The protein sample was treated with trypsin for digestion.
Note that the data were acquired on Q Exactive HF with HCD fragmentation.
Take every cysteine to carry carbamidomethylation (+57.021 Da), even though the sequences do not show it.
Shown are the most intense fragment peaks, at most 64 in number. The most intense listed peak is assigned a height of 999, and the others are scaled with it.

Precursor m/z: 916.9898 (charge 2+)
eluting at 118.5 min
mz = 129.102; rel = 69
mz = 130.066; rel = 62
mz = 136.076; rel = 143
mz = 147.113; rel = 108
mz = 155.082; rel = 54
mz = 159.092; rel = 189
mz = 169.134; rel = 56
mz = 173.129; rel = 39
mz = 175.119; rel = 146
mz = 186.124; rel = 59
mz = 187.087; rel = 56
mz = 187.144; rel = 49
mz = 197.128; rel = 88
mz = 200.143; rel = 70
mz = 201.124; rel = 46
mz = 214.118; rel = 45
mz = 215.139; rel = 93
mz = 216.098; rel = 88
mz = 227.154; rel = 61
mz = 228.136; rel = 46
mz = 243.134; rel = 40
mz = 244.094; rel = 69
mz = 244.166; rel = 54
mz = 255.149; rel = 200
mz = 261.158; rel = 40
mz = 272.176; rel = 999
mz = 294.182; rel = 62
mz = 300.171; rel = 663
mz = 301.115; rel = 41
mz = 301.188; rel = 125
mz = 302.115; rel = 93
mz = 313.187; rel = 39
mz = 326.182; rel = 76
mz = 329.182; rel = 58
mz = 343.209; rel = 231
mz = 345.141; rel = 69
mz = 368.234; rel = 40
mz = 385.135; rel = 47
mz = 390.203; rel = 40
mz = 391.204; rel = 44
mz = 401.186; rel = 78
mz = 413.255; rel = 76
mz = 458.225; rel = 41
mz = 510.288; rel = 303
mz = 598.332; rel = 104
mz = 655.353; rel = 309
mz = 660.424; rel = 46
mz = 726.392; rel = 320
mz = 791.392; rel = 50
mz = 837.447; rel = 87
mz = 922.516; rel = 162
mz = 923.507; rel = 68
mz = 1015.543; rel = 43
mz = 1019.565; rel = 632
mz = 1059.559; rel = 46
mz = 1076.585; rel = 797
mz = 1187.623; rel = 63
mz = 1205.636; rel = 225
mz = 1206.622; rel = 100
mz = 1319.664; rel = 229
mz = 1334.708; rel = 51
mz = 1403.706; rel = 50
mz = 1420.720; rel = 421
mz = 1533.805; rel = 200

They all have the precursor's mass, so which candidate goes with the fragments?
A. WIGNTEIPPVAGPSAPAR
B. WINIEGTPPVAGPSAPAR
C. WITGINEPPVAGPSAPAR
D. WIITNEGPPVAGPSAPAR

The peptide is WIITNEGPPVAGPSAPAR (D). How many b and y ions match? 10 for A, 10 for B, 10 for C and 15 for D.

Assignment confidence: almost certain
Explained peaks:
a2 272.176
y12 1076.585
b2 300.171
y11 1019.565
y15 1420.720
y8 726.392
y7 655.353
y11 2+ 510.288
y3 343.209
y14 1319.664
y13 1205.636
y16 1533.805
imm. W 159.092
y10 922.516
y1 175.119
y6 598.332
IT internal 215.139
TN internal 216.098
PV internal 197.128
y3-NH3 326.182
b3 413.255
TNE internal 345.141
NE internal 244.094
y13-H2O 1187.623
PPV internal 294.182
ITN internal 329.182
PV-CO internal 169.134
GP internal 155.082
y15-NH3 1403.706
IT-CO internal 187.144
y12-NH3 1059.559
VAG internal 228.136
ITNE internal 458.225
NEG internal 301.115